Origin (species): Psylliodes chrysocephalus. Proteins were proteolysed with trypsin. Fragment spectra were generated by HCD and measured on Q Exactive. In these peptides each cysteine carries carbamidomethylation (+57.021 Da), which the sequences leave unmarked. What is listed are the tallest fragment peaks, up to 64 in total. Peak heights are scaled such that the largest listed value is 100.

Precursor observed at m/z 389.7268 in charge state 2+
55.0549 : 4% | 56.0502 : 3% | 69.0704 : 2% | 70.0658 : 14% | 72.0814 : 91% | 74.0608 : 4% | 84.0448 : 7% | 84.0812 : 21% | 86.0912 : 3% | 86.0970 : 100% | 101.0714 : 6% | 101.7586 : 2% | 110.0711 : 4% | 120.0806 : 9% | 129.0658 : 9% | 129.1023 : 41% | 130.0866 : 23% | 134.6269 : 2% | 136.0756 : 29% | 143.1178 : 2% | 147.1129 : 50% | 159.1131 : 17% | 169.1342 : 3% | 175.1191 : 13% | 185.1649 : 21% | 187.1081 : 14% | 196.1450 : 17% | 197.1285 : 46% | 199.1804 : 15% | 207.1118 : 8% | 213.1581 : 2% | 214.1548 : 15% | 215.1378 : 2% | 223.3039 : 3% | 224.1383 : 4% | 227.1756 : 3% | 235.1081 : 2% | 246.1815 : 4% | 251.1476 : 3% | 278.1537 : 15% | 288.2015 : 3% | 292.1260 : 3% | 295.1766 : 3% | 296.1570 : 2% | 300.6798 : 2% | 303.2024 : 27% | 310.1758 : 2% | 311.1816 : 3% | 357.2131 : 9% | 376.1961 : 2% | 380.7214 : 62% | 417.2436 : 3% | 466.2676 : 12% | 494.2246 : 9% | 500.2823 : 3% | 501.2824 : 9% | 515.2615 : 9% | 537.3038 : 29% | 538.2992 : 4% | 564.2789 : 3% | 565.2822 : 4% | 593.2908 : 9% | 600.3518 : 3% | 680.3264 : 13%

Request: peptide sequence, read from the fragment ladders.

Precursor neutral mass is 777.439 Da (m/z 389.7268, charge state 2+).

y-ion series, C-terminus onward, starting at 19.018 (water plus a proton):
y1 147.1129: +128.0951 = K
y2 246.1815: +99.0686 = V
y3 303.2024: +57.0209 = G
y4 466.2676: +163.0652 = Y
y5 537.3038: +71.0362 = A
From the last y ion to the intact peptide (MH+): 241.14 = a gap consistent with L/I + Q

These singly charged ions give only part of the sequence: [241.14]AYGVK.

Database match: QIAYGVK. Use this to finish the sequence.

241.14 = QI (calculated 241.143)
Total: 777.438 Da calculated, 777.439 Da from the precursor.

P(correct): 99%
Ions assigned:
- 72.0814: Imm-V
- 84.0448: Imm-Q-NH3
- 84.0812: Imm-K-NH3
- 86.0970: Imm-L/I
- 101.0714: a1
- 129.1023: y1-H2O
- 130.0866: y1-NH3
- 136.0756: Imm-Y
- 147.1129: y1
- 207.1118: int(AY-CO)
- 214.1548: a2
- 224.1383: b2-H2O
- 235.1081: int(AY)
- 246.1815: y2
- 295.1766: b3-H2O
- 296.1570: b3-NH3
- 303.2024: y3
- 380.7214: precursor-H2O^2+
- 466.2676: y4
- 515.2615: b5-H2O
- 537.3038: y5